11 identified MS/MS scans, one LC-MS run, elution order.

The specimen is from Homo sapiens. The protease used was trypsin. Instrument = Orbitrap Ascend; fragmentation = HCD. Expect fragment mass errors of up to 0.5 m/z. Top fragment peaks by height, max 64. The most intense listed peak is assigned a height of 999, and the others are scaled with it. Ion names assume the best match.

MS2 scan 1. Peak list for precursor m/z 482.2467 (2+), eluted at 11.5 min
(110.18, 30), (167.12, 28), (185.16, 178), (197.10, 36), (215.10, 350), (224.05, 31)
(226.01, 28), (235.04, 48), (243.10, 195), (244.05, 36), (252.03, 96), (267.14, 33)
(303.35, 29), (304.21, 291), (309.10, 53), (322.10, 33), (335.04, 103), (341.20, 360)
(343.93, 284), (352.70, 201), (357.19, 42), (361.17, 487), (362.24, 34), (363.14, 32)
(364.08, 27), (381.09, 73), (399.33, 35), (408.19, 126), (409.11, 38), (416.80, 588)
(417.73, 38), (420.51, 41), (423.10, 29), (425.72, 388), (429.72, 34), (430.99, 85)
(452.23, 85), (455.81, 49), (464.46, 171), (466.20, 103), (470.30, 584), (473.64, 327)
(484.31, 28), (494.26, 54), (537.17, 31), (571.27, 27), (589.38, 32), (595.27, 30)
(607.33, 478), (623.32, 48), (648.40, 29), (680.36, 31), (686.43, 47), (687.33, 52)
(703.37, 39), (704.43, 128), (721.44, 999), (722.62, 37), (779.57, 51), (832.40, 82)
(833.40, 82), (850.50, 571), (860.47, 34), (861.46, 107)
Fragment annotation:
mz,ion
110.18,imm H
167.12,y(1)-H2O
185.16,y(1)
215.10,a(2)
243.10,b(2)
267.14,y(2)-NH3
304.21,y(5)²⁺
341.20,y(3)
357.19,b(3)
361.17,y(6)²⁺
425.72,y(7)²⁺
452.23,y(4)-H2O
470.30,y(4)
473.64,p-H2O²⁺
494.26,b(4)
589.38,y(5)-H2O
595.27,a(5)
607.33,y(5)
623.32,b(5)
680.36,b(6)
703.37,y(6)-H2O
704.43,y(6)-NH3
721.44,y(6)
722.62,y(6) 13C
832.40,y(7)-H2O
850.50,y(7)
Leading candidate: IENHEGVR(+10) - 0.99

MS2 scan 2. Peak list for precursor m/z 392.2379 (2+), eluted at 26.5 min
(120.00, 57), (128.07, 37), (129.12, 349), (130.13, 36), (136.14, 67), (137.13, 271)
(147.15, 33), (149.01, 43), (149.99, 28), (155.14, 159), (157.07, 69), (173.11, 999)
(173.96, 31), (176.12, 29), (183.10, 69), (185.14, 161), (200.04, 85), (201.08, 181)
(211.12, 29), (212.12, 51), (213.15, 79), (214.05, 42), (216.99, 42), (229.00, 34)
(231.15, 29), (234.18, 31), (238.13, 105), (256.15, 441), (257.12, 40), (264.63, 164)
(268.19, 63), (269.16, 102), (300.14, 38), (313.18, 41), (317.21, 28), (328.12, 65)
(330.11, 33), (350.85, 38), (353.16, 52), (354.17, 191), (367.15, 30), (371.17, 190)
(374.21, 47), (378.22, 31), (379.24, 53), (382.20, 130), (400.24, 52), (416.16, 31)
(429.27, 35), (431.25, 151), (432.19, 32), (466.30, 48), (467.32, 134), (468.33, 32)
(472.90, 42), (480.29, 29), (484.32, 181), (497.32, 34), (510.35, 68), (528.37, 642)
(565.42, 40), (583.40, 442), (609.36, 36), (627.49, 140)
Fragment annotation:
mz,ion
137.13,y(1)-H2O
155.14,y(1)
173.11,a(2)
183.10,b(2)-H2O
201.08,b(2)
238.13,y(2)-H2O
256.15,y(2)
300.14,b(3)
353.16,y(3)-H2O
354.17,y(3)-NH3
371.17,y(3)
466.30,y(4)-H2O
467.32,y(4)-NH3
468.33,y(4)-NH3 13C
484.32,y(4)
510.35,b(5)-H2O
528.37,b(5)
565.42,y(5)-H2O
583.40,y(5)
Leading candidate: SLVLDTK(+8) - 0.99

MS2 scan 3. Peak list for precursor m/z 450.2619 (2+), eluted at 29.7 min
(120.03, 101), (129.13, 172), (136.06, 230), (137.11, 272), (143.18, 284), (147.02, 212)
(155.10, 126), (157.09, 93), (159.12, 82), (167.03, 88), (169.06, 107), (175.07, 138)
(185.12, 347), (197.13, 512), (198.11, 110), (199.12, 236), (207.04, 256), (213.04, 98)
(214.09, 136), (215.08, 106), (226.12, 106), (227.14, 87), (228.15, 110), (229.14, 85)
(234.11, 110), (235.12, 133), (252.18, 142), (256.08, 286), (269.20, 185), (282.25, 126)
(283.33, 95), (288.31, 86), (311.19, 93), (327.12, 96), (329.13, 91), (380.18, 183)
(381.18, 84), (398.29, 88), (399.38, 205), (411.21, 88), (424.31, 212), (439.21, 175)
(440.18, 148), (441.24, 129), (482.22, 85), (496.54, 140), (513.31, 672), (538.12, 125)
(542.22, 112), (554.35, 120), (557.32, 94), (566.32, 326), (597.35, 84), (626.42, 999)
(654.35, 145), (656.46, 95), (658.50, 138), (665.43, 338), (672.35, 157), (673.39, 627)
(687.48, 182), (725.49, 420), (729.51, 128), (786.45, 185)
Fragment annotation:
mz,ion
147.02,a(2)
157.09,b(2)-H2O
175.07,b(2)
185.12,y(1)
256.08,b(3)-H2O
399.38,y(3)
513.31,y(4)
626.42,y(5)
725.49,y(6)
Leading candidate: SSVINTLR(+10) - 0.99

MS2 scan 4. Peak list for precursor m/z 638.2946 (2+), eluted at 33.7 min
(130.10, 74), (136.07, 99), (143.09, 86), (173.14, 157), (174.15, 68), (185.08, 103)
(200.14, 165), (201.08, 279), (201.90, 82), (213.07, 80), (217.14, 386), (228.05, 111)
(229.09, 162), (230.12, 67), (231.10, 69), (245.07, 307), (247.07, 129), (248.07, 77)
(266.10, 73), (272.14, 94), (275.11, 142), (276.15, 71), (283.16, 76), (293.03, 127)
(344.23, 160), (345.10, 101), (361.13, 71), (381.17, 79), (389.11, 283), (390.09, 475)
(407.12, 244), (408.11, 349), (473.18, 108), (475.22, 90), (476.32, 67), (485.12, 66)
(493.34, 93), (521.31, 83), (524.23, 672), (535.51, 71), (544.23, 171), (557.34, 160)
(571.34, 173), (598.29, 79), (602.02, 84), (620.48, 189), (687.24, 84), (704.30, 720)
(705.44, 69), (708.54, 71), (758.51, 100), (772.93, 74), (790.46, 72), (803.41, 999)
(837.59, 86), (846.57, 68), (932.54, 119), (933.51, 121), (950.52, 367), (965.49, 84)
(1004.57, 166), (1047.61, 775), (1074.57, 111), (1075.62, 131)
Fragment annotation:
mz,ion
185.08,y(1)
201.08,a(2)
229.09,b(2)
473.18,y(3) or b(4)
524.23,y(8)²⁺
544.23,y(4)
687.24,y(5)-NH3
704.30,y(5)
705.44,y(5) 13C
803.41,y(6)
933.51,y(7)-NH3
950.52,y(7)
1047.61,y(8)
1074.57,b(9)-NH3
Leading candidate: VEPFVC(cam)AQC(cam)R(+10) - 0.99

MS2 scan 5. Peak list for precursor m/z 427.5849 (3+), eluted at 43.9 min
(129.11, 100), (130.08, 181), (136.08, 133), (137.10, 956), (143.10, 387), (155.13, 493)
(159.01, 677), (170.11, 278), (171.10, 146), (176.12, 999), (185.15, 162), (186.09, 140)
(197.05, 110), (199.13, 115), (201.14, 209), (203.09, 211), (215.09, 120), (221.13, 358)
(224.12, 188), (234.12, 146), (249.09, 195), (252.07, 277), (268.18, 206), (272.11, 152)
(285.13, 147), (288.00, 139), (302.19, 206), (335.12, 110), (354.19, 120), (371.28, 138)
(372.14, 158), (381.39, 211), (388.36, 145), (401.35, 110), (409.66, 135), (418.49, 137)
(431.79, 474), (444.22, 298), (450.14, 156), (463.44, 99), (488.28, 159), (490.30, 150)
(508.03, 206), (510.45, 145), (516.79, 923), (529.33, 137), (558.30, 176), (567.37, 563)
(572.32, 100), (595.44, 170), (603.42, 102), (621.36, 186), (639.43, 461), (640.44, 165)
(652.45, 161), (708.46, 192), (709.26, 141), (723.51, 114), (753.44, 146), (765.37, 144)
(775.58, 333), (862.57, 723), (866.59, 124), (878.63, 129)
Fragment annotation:
mz,ion
137.10,y(1)-H2O
155.13,y(1)
221.13,a(2)
249.09,b(2)
268.18,y(2)
381.39,y(3)
388.36,y(6)²⁺
431.79,y(7)²⁺
488.28,y(8)²⁺ or b(5)-H2O
510.45,y(4)
516.79,y(9)²⁺
567.37,y(10)²⁺
639.43,y(5)
640.44,y(5) 13C
753.44,b(7)-H2O
775.58,y(6)
862.57,y(7)
Leading candidate: FTGLSK(+8)EELLK(+8) - 0.99

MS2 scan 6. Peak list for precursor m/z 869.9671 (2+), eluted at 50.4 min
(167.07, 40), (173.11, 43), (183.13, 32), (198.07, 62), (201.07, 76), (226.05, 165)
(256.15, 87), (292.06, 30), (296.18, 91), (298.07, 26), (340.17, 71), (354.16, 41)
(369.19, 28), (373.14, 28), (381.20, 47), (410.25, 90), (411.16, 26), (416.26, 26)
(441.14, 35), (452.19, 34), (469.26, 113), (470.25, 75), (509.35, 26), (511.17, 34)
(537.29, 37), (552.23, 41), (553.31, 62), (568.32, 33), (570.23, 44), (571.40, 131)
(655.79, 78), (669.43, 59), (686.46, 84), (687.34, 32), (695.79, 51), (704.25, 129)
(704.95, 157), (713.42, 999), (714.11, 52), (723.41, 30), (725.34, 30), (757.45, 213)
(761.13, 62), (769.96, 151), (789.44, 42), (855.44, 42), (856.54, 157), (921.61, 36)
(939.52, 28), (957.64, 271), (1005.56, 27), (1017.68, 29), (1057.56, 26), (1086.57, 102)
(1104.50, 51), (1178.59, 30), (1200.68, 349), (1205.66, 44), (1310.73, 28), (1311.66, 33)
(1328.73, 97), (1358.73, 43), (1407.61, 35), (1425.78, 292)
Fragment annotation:
mz,ion
173.11,a(2)
183.13,b(2)-H2O
201.07,b(2)
256.15,y(2)
296.18,b(3)-H2O
369.19,y(3)
553.31,y(5)-H2O
571.40,y(5)
669.43,y(6)-NH3
686.46,y(6)
687.34,y(6) 13C
713.42,y(13)²⁺
757.45,y(7)
769.96,y(14)²⁺
856.54,y(8)
939.52,y(9)-H2O
957.64,y(9)
1086.57,y(10)
1200.68,y(11)
1310.73,y(12)-H2O
1311.66,y(12)-NH3
1328.73,y(12)
1425.78,y(13)
Leading candidate: LSLPQNETVADTTLTK(+8) - 0.99

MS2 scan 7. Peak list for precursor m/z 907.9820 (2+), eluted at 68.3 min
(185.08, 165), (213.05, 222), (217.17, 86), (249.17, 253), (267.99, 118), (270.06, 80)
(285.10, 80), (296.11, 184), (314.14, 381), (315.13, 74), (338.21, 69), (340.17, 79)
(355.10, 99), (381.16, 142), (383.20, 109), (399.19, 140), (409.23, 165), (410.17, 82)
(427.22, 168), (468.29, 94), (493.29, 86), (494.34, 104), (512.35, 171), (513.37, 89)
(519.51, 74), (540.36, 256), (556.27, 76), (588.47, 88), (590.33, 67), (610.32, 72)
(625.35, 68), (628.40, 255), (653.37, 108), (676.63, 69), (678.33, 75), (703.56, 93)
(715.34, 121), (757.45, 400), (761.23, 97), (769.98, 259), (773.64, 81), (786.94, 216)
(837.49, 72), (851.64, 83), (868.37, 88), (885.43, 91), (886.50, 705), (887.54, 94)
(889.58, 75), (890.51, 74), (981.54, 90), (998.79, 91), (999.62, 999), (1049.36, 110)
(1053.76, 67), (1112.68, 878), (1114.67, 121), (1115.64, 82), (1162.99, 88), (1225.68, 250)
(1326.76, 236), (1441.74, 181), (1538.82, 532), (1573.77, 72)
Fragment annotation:
mz,ion
185.08,y(1)
249.17,a(2)
468.29,y(4)
590.33,b(5)
610.32,y(5)-H2O
628.40,y(5)
757.45,y(6)
769.98,y(13)²⁺
868.37,y(7)-H2O
886.50,y(7)
887.54,y(7) 13C
981.54,y(8)-H2O
999.62,y(8)
1112.68,y(9)
1225.68,y(10)
1326.76,y(11)
1441.74,y(12)
1538.82,y(13)
Leading candidate: YLPDTLLLEEC(cam)GLLR(+10) - 0.99

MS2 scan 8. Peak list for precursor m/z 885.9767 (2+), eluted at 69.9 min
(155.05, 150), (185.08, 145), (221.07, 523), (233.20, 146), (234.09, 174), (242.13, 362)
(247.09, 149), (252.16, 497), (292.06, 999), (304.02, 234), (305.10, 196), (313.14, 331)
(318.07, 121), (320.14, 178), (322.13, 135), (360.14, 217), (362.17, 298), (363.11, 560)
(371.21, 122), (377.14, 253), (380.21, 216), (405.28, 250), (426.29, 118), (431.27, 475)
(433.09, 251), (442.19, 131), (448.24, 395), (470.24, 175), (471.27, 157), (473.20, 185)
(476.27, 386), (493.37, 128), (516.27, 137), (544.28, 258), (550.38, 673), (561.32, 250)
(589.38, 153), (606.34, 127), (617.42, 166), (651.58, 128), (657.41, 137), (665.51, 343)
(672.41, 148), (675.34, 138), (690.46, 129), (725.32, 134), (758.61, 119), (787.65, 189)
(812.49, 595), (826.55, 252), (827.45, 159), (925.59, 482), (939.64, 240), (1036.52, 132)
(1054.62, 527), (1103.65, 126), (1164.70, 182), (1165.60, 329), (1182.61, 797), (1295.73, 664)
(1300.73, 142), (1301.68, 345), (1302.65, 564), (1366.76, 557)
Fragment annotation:
mz,ion
155.05,y(1)
221.07,b(2)
234.09,y(2)-H2O
252.16,y(2)
292.06,b(3)
362.17,y(3)-H2O
377.14,a(4)
380.21,y(3)
405.28,b(4)
448.24,a(5)
476.27,b(5)
493.37,y(4)
550.38,y(5)
561.32,a(6)
589.38,b(6)
665.51,y(6)
812.49,y(7)
925.59,y(8)
1054.62,y(9)
1165.60,y(10)-NH3
1182.61,y(10)
1295.73,y(11)
1366.76,y(12)
Leading candidate: YGALALQEIFDGIQPK(+8) - 0.99

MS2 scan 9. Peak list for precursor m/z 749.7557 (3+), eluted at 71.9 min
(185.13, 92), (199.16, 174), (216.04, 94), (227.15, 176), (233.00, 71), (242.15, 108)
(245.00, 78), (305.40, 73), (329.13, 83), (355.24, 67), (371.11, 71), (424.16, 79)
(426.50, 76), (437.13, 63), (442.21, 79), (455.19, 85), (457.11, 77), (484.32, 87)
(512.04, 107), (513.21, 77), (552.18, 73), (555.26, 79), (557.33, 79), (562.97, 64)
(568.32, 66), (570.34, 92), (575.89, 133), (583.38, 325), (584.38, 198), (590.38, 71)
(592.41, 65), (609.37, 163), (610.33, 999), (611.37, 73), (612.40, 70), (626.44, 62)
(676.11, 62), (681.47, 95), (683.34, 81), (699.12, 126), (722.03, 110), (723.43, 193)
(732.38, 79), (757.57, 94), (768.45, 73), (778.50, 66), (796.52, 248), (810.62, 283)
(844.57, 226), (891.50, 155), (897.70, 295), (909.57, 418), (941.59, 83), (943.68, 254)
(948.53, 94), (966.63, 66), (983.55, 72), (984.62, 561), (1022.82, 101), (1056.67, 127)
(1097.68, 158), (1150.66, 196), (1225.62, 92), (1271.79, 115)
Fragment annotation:
mz,ion
185.13,y(1)
199.16,a(2)
227.15,b(2)
512.04,b(11)²⁺
575.89,b(12)²⁺
610.33,y(5) or b(7)
676.11,b(14)²⁺
681.47,b(8)
723.43,y(6)
768.45,a(9)
778.50,b(9)-H2O
796.52,b(9)
810.62,y(7)
891.50,b(10)-H2O
897.70,y(8)
909.57,b(10)
966.63,y(9)-H2O
984.62,y(9)
1022.82,b(11)
1097.68,y(10)
1150.66,b(12)
1225.62,y(11)
Leading candidate: LLGPSAAADILQLSSSLPLQSR(+10) - 0.99

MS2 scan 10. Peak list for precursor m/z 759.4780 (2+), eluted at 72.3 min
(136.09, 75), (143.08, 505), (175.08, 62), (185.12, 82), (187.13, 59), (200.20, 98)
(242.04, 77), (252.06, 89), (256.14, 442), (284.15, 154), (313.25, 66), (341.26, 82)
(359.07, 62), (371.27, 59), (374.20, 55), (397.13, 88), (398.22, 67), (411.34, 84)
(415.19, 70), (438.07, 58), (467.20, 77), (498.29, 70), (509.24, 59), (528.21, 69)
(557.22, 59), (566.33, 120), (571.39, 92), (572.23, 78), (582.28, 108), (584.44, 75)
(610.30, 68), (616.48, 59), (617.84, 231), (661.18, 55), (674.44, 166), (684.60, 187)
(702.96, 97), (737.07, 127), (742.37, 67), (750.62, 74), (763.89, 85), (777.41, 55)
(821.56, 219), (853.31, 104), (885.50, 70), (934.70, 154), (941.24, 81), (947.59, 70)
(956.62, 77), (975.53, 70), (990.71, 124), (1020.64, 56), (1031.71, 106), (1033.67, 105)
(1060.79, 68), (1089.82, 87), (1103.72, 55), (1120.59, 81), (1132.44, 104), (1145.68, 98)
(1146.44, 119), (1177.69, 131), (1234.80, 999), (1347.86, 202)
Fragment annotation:
mz,ion
143.08,a(1)
175.08,y(1)
256.14,a(2)
284.15,b(2)
313.25,a(3)
341.26,b(3)
398.22,b(4)
411.34,y(7)²⁺
467.20,b(5)-H2O
566.33,b(6)-H2O
571.39,y(5)
584.44,b(6)
617.84,y(12)²⁺
674.44,y(13)²⁺
684.60,y(6)
750.62,p-H2O²⁺
821.56,y(7)
934.70,y(8)
947.59,b(9)
1033.67,y(9)
1103.72,y(10)-NH3
1120.59,y(10)
1177.69,y(11)
1234.80,y(12)
1347.86,y(13)
Leading candidate: (cam)-ILGGSVLHLVLALR - 0.85; else something unlisted - 0.15

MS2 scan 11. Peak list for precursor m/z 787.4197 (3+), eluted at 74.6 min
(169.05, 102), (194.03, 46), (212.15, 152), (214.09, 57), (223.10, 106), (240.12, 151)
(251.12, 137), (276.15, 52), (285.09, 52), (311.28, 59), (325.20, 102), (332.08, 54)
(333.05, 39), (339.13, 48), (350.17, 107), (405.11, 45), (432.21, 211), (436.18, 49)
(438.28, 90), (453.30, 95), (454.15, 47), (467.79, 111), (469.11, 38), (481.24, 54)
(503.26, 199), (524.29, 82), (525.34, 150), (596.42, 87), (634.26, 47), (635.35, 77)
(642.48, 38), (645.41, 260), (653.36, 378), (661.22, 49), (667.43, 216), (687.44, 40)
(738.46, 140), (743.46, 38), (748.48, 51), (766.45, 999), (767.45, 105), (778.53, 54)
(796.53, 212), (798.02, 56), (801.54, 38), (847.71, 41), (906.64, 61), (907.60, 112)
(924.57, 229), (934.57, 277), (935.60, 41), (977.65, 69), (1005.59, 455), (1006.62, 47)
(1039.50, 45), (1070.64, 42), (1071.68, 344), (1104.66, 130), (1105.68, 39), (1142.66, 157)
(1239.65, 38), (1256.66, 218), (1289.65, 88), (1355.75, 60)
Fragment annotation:
mz,ion
212.15,y(2)
223.10,a(2)
251.12,b(2)
325.20,y(3)
350.17,b(3)
432.21,b(8)²⁺
438.28,y(4)
453.30,a(4)
467.79,b(9)²⁺
481.24,b(4)
503.26,b(10)²⁺
525.34,y(5)
596.42,y(6)
635.35,b(6)-H2O
645.41,b(13)²⁺
653.36,b(6)
667.43,y(7)
738.46,a(7)
748.48,b(7)-H2O
766.45,b(7)
767.45,b(7) 13C
778.53,y(8)-H2O
796.53,y(8)
798.02,y(16)²⁺
847.71,b(16)²⁺
907.60,y(9)-NH3
924.57,y(9)
934.57,b(9)
935.60,b(9) 13C
1005.59,b(10)
1006.62,b(10) 13C
1071.68,y(10)
1104.66,b(11)
1105.68,b(11) 13C
1142.66,y(11)
1239.65,y(12)-NH3
1256.66,y(12)
1289.65,b(13)
1355.75,y(13)
Leading candidate: HLVMGDIPAAVNAFQEAASLLGK(+8) - 0.99